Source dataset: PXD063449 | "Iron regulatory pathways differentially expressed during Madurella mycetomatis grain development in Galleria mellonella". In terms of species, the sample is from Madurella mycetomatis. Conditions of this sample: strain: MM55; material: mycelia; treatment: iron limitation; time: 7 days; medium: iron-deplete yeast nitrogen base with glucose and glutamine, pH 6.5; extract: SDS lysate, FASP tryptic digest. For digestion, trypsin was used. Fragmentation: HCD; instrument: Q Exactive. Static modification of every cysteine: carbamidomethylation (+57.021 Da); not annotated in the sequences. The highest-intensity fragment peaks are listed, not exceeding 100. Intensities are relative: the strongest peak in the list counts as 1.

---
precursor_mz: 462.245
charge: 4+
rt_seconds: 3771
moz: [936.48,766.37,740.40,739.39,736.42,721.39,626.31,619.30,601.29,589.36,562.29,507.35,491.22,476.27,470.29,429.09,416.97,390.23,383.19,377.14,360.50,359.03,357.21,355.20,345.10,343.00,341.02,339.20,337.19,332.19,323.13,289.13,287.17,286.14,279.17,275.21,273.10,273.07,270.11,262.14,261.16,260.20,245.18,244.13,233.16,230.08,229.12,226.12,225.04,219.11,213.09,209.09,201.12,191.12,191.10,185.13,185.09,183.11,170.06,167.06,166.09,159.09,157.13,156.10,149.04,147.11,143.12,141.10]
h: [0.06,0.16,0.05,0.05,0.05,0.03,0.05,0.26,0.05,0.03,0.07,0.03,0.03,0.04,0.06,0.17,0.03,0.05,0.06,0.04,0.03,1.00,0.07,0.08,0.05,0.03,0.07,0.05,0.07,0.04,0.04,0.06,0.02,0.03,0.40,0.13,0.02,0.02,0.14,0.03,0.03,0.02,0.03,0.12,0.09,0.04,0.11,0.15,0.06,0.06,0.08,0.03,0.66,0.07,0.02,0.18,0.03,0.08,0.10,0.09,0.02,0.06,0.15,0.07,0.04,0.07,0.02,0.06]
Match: DLLDKIPDGLFGGDDKK (confident, 99%)
Mods: none
Calculated monoisotopic mass: 1844.9520 Da
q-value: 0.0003
Organism: Madurella mycetomatis
Precursor neutral mass: 1844.951 Da
Order not shown by the fragments: D1-L2, L3-D8, G9-L10, G13-D14
Peak assignments: 147.11 y1; 201.12 a2; 229.12 b2; 230.08 internal-GGD; 244.13 y4-H2O 2+; 270.11 internal-PDG; 275.21 y2; 286.14 internal-DGL; 345.10 internal-GGDD; 357.21 internal-LDK; 377.14 internal-FGGD; 383.19 internal-IPDG; 390.23 y3; 470.29 internal-LLDK; 562.29 y5; 601.29 y6-H2O; 619.30 y6; 766.37 y7; 936.48 y9